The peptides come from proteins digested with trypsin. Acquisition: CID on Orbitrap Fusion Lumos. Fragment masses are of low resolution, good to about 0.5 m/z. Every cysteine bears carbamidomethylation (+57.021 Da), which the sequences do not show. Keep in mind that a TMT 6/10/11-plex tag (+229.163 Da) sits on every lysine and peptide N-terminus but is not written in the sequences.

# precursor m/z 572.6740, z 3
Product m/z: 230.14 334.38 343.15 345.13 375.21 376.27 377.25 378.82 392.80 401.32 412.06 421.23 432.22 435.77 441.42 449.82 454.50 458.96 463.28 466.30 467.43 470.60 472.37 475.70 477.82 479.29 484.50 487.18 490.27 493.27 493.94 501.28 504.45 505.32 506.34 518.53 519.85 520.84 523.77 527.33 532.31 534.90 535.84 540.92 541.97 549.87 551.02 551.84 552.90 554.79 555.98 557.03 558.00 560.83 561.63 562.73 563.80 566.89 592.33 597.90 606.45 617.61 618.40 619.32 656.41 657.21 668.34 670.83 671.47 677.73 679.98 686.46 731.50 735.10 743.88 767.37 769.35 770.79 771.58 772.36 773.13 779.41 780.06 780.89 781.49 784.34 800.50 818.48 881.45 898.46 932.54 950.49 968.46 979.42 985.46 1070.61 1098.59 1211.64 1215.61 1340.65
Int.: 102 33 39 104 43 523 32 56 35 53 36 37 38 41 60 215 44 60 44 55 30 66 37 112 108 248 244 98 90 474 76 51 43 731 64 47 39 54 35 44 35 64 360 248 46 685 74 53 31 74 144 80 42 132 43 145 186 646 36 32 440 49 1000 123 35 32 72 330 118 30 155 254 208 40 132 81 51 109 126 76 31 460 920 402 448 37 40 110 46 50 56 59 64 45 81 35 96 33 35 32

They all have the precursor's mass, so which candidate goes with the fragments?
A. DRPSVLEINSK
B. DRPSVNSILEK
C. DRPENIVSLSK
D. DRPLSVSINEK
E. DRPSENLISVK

Select B (DRPSVNSILEK). How many b and y ions does each candidate match? 14 for A, 25 for B, 12 for C, 13 for D and 12 for E.

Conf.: firm
Explained peaks:
y3+ 618.40
y2+ 505.32
b8++ 549.87
precursor-H2O+++ 566.89
y1+ 376.27
b7++ 493.27
b9++ 606.45
b10++ 670.83
y10++ 686.46
b8-H2O++ 540.92
b7-H2O++ 484.50
b6++ 449.82
y4+ 731.50
y3+ isotope 619.32
y5+ 818.48
b1+ 345.13
y2-H2O+ 487.18
b8+ 1098.59
b7+ 985.46
b4-NH3+ 668.34
y2+ isotope 506.34
y6+ 932.54
b2+ 501.28
b6+ 898.46
b5+ 784.34
b5++ 392.80
y9+ 1215.61
b9+ 1211.64
b10+ 1340.65
y1+ isotope 377.25